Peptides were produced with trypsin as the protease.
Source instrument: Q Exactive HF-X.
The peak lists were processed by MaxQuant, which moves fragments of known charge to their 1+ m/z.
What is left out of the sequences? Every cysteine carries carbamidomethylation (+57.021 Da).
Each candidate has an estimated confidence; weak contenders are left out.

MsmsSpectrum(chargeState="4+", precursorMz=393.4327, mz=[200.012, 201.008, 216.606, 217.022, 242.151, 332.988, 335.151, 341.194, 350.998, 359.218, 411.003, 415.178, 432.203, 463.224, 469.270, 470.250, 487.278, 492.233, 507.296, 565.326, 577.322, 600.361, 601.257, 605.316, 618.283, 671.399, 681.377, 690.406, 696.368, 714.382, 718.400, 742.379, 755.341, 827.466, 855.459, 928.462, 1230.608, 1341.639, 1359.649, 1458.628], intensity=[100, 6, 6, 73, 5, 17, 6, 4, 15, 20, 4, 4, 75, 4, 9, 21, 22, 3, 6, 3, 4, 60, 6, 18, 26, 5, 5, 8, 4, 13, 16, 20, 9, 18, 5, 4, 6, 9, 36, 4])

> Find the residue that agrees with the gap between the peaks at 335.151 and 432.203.
Spacing 97.052 -> proline (P), residue mass 97.053.

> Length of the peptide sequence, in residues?
Its length is 11 residues.

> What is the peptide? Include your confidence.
{"IERHS(+79.97)IHWPCR": "99%"}

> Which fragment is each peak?
y3 (432.203); y10-H3PO4 (1359.649); y4 (618.283); b5-H3PO4 (605.316); b6-H3PO4 (718.400); y5 (755.341); y9-H3PO4 (1230.608); y2 (335.151); y4-NH3 (601.257); y3++ (216.606); b7-H3PO4 (855.459); y3-NH3 (415.178)

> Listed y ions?
y2, y3, y4 and y5.

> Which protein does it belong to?
X-ray repair cross-complementing protein 5 (XRCC5, P13010), residues 240 to 250.

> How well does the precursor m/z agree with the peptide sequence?
-0.5 ppm, based on a calculated m/z of 393.4329.